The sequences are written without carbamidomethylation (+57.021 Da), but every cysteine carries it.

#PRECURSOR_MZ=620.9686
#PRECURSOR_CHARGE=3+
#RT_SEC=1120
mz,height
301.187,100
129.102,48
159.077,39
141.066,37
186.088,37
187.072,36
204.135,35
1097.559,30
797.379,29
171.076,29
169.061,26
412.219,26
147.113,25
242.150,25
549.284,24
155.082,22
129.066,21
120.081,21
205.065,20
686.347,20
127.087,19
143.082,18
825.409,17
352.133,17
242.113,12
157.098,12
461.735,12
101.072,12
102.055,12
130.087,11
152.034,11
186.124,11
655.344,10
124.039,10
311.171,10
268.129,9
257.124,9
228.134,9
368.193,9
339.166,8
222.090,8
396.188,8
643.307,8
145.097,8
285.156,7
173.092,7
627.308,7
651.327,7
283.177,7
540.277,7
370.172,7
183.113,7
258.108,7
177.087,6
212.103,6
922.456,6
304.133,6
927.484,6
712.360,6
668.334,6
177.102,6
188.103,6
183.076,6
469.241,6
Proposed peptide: GQAGVM[+15.9949]GFP[+15.9949]GP[+15.9949]KGAAGEPGK
Match probability: 40%
Also possible: none of these [60%]
Peak assignments:
- 101.07: imm Q
- 102.06: imm E
- 120.08: imm F
- 129.10: y1-H2O
- 130.09: y1-NH3
- 147.11: y1
- 169.06: b2-NH3
- 186.09: b2
- 186.12: y2-H2O
- 204.14: y2
- 228.13: internal AGV
- 257.12: b3
- 258.11: internal AGE
- 283.18: y3-H2O
- 301.19: y3
- 304.13: internal GVM[+15.9949]
- 352.13: internal M[+15.9949]GF
- 396.19: b5-NH3
- 412.22: y4-H2O
- 469.24: y5-H2O
- 540.28: y6-H2O
- 549.28: y12^2
- 643.31: b14-H2O^2
- 651.33: y14^2
- 668.33: y8-H2O
- 686.35: y8
- 927.48: y10
- 1097.56: y12

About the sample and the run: organism=Homo sapiens. Sample details: material: Achilles tendon; extract: fascicle (laser capture). enzyme=trypsin. Mass spectrometer used: Q Exactive.